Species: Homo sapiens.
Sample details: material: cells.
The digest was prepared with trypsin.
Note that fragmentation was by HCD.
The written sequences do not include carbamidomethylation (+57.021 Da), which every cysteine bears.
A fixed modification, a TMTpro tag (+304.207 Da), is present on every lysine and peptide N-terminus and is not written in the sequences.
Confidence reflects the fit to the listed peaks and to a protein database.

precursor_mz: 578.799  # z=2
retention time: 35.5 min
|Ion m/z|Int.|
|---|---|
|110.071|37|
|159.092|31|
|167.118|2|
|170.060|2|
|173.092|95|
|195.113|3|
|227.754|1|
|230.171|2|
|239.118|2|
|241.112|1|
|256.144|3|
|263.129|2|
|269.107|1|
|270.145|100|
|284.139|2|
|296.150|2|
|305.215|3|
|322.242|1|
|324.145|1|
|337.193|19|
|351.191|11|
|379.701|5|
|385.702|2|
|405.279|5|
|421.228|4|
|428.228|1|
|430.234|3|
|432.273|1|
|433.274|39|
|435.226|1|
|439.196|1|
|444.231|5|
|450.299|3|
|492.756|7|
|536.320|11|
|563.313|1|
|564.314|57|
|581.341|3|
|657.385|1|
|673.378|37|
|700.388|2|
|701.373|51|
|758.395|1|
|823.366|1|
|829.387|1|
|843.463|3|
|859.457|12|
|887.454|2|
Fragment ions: 173.092 (y2); 270.145 (y3); 433.274 (b1); 564.314 (b2); 701.373 (b3); 887.454 (b4); 444.231 (b4++); 492.756 (b5++); 435.226 (b4-H2O++); 405.279 (a1); 536.320 (a2); 673.378 (a3); 859.457 (a4); 167.118 (int PP-CO); 195.113 (int PP); 241.112 (int MH-CO); 256.144 (int WP-CO); 269.107 (int MH); 284.139 (int WP); 296.150 (int HW-CO); 324.145 (int HW); 110.071 (H immonium); 159.092 (W immonium); 305.215 (tag ion)
Potential peptides:
  QMHWPPG (leaning, 80%)
Observed mass: 1155.583 Da